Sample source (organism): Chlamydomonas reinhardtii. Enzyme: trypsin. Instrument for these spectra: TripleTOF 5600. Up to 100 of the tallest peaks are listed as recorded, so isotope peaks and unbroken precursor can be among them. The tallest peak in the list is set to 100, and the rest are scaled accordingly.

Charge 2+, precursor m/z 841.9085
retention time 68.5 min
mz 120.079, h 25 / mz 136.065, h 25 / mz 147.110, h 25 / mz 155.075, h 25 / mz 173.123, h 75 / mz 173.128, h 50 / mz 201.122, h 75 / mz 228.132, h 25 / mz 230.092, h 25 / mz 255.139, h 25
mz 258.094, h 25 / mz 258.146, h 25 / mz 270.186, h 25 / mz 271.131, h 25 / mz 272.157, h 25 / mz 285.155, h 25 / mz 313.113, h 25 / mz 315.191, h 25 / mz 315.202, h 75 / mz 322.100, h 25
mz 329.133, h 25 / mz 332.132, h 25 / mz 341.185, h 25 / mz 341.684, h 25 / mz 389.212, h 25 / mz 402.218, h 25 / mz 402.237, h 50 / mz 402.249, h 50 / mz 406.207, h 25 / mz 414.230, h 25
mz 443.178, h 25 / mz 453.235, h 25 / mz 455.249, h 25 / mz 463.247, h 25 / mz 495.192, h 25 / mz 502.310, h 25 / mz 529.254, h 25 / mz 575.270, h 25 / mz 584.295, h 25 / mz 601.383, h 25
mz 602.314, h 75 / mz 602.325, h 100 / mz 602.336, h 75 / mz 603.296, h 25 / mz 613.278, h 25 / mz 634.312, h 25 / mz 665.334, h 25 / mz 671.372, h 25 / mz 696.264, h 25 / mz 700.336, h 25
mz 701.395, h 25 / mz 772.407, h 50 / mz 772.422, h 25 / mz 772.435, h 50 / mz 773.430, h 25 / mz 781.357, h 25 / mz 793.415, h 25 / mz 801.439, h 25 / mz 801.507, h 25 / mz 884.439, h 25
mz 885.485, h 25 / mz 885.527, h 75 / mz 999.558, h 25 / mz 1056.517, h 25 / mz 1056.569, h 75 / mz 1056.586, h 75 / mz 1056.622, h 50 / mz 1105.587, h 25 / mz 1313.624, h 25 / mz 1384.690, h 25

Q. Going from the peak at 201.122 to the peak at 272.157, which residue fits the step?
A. gap=71.035; residue=alanine (A); residue mass=71.037

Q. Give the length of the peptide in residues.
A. 17 residues.

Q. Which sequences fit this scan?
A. SLAGS[Phospho]MGNLAVEASPAK
Conf.: 98%
Close rivals: none close

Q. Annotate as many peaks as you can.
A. [(201.122, "b2"), (315.202, "y3"), (602.314, "y6"), (1056.569, "y11"), (173.128, "a2"), (402.237, "y4"), (272.157, "b3"), (285.155, "GNL internal"), (529.254, "b6-98"), (584.295, "y6-18"), (701.395, "y7"), (772.422, "y8"), (773.430, "y8 isotope"), (884.439, "b10-98"), (999.558, "y10"), (1384.690, "y15-98")]

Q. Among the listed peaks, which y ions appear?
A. y3, y4, y6, y7, y8, y10 and y11.

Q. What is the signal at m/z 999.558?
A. m/z: 999.558 | Ion: y10 | Description: the last 10 residues (NLAVEASPAK), charge 1+